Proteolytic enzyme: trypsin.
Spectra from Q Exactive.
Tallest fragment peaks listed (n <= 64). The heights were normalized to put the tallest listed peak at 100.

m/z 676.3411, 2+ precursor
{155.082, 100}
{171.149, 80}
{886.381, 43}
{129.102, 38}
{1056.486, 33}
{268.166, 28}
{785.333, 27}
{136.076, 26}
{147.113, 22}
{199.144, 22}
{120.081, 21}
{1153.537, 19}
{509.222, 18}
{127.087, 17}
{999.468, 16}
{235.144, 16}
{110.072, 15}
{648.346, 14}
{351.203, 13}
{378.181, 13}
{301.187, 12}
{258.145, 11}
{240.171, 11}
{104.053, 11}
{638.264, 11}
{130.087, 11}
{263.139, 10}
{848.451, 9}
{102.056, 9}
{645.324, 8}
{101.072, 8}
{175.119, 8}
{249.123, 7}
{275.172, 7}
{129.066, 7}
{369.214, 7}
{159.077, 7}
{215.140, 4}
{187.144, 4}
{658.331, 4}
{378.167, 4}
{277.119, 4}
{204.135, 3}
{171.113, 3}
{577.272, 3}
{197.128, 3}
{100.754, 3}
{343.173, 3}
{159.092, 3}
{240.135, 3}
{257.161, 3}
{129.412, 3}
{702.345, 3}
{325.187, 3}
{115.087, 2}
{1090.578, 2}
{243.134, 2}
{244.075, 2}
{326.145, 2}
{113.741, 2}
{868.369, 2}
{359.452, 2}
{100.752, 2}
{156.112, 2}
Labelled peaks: y1 +K at 147.11 | y2 +Q at 275.17 | y3 +C at 378.18 | y4 +M at 509.22 | y5 +E at 638.26 | y6 +F at 785.33 | y7 +T at 886.38 | y8 +L at 999.47 | y9 +G at 1056.49 | y10 +P at 1153.54 | y10^2 at 577.27 | b2 +VV at 199.14 | y1-H2O at 129.10 | y1-NH3 at 130.09 | y2-H2O at 257.16 | y2-NH3 at 258.15 | y7-H2O at 868.37 | a2 at 171.15 | PG-CO internal at 127.09 | PG internal at 155.08 | GL internal at 171.11 | LT-CO internal at 187.14 | VP internal at 197.13 | LT internal at 215.14 | TF internal at 249.12 | PGL internal at 268.17 | FE internal at 277.12 | PGLT internal at 369.21 | TFE internal at 378.17 | PGLTFE internal at 645.32 | immonium Q at 101.07 | immonium E at 102.06 | immonium M at 104.05 | immonium F at 120.08
Candidate sequences:
- VVPGLTFEMCQK: 99%
Modifications: none | Calculated monoisotopic mass: 1350.6676 Da | Error: +0.0 ppm | Explained intensity: 76% | Backbone bonds with an ion: 10 of 11 | Stretches of unproven order: none